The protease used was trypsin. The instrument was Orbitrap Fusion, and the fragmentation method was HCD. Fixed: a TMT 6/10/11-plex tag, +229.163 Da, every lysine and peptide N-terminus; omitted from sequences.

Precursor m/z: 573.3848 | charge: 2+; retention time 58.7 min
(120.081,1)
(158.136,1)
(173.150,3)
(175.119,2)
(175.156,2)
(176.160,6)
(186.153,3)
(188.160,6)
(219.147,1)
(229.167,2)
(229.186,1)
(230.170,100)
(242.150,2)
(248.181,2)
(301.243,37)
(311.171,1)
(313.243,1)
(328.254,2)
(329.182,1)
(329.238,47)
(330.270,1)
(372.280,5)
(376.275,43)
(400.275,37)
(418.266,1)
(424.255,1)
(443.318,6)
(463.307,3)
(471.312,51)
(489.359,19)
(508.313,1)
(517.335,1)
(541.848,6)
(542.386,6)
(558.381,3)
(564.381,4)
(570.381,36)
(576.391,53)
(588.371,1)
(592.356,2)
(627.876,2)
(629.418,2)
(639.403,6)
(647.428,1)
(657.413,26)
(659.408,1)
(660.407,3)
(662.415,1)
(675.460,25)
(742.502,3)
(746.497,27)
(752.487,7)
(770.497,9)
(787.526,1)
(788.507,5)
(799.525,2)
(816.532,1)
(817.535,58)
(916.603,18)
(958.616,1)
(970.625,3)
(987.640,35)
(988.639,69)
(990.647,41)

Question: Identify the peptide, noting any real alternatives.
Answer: VAAVSLK, 0.99

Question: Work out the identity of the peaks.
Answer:
- 230.170: cleaved tag
- 817.535: y6
- 576.391: y3
- 471.312: b3
- 329.238: b1
- 376.275: y1
- 400.275: b2
- 301.243: a1
- 570.381: b4
- 746.497: y5
- 657.413: b5
- 675.460: y4
- 489.359: y2
- 770.497: b6
- 752.487: b6-H2O
- 443.318: a3
- 542.386: a4
- 639.403: b5-H2O
- 372.280: a2
- 564.381: p-H2O++
- 558.381: y3-H2O
- 742.502: a6
- 242.150: internal AAV
- 629.418: a5
- 799.525: y6-H2O
- 329.182: internal AAVS

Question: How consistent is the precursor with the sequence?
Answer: A theoretical m/z of 573.3865 puts the error at -3.0 ppm.

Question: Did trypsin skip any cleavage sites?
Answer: The peptide contains none.

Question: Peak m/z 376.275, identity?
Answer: For m/z 376.275, the assignment is y1: the last residue (K), charge 1+.

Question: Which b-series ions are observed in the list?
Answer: b1, b2, b3, b4, b5 and b6.